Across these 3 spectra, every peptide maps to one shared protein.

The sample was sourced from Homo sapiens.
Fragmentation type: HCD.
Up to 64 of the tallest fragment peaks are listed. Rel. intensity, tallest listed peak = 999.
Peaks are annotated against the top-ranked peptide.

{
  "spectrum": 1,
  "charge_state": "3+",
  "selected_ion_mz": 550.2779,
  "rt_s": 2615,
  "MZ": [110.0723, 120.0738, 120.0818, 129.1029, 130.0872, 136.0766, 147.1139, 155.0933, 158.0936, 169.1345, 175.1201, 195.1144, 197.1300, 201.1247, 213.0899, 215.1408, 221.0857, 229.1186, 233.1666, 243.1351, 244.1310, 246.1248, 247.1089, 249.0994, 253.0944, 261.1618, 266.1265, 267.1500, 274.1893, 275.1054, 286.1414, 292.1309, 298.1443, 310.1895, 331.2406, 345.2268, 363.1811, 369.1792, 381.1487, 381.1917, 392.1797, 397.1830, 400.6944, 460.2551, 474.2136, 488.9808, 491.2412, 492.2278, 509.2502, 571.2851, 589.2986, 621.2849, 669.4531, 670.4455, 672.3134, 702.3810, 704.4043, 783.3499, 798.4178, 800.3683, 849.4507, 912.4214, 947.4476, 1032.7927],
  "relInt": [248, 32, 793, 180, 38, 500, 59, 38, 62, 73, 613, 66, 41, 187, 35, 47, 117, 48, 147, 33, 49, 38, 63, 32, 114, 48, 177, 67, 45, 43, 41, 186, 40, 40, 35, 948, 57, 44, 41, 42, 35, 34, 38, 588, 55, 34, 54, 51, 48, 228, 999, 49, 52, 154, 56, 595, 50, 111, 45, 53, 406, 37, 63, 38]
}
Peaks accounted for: y5 589.2986 | y3 345.2268 | immonium F 120.0818 | y1 175.1201 | y6 702.3810 | y4 460.2551 | immonium Y 136.0766 | y7 849.4507 | immonium H 110.0723 | y5-H2O 571.2851 | int QY 292.1309 | int HQ 266.1265 | int FL-CO 233.1666 | int DH 253.0944 | b6-NH3 783.3499 | b7 947.4476 | y1-NH3 158.0936 | b3-H2O 363.1811 | b5 672.3134 | b4-H2O 491.2412 | b6 800.3683 | b4-NH3 492.2278 | b2 244.1310 | b4 509.2502 | int FL 261.1618 | int LE-CO 215.1408 | y2 274.1893 | b3 381.1917 | int DAV 286.1414 | b4-H2O 2+ 246.1248 | b6 2+ 400.6944 | b6-NH3 2+ 392.1797 | int LE 243.1351
Candidate sequences:
- KDHQYQFLEDAVR: firm, 99%

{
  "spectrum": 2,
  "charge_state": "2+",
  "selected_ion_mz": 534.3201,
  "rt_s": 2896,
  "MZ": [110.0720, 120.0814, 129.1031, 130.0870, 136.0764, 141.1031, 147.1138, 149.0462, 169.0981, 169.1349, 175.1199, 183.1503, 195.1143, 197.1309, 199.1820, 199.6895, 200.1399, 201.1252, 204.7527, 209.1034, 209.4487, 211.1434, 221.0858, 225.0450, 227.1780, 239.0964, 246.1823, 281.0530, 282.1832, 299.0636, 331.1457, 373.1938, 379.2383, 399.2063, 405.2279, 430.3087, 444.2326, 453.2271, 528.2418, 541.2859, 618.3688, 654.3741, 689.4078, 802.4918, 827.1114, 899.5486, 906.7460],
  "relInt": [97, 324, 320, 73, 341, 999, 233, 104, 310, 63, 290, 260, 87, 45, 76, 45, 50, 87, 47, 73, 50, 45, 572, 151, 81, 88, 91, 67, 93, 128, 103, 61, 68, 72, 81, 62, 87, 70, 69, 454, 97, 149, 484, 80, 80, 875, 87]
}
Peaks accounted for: a2 141.1031 | y9 899.5486 | y7 689.4078 | int PLAGMA 541.2859 | y1-H2O 129.1031 | b2 169.0981 | y1 147.1138 | int AGMA 331.1457 | y6 618.3688 | int PLA 282.1832 | y2 246.1823 | int PP 195.1143 | y8 802.4918 | y1-NH3 130.0870 | b4 379.2383 | y4 430.3087 | int LAGM 373.1938
Candidate sequences:
- APPLAGMAIVK: firm, 99%

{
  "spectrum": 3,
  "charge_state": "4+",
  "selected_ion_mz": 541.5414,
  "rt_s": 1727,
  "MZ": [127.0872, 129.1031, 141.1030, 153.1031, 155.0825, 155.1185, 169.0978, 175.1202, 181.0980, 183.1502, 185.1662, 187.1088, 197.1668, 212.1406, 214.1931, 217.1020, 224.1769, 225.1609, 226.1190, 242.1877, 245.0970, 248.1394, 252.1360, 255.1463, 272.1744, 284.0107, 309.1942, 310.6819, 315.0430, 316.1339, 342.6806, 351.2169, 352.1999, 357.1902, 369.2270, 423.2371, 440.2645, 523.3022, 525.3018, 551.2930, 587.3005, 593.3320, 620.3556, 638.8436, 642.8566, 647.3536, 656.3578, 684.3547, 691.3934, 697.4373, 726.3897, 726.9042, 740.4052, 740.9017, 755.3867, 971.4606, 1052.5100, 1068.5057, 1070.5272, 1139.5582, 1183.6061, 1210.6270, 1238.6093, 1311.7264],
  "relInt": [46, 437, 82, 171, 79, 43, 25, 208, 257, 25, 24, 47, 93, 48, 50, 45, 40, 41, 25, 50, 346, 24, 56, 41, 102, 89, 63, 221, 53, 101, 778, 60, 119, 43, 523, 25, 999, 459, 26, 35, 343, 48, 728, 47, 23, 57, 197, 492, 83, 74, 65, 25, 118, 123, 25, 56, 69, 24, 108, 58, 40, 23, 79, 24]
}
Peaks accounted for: y4 440.2645 | y6 2+ 342.6806 | y6-CH4SO 620.3556 | y3 369.2270 | y6 684.3547 | y5-CH4SO 523.3022 | int PM(ox) 245.0970 | y5 587.3005 | y6-CH4SO 2+ 310.6819 | y1 175.1202 | b13 2+ 656.3578 | b15 2+ M+1 740.9017 | y3-NH3 352.1999 | b15 2+ 740.4052 | y2 272.1744 | int APM(ox) 316.1339 | y7-CH4SO 691.3934 | int PA-CO 141.1030 | int PG 155.0825 | b6 697.4373 | y3-H2O 351.2169 | b13-H2O 2+ 647.3536 | b2 242.1877 | a2 214.1931 | int PG-CO 127.0872 | int PM(ox)-CO 217.1020 | int AER 357.1902 | b2-NH3 225.1609 | y2-NH3 255.1463 | b2-H2O 224.1769 | y4-NH3 423.2371 | int GPA 226.1190 | int PA 169.0978 | y7 755.3867
Candidate sequences:
- KIVAERPGTNSTGPAPM(ox)APPR: firm, 99%

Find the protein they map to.
Transcription intermediary factor 1-beta (TRIM28, Q13263).

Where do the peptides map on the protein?
KDHQYQFLEDAVR (238-250), KIVAERPGTNSTGPAPMAPPR (407-427), APPLAGMAIVK (544-554).

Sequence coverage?
45 out of 835 residues (5%).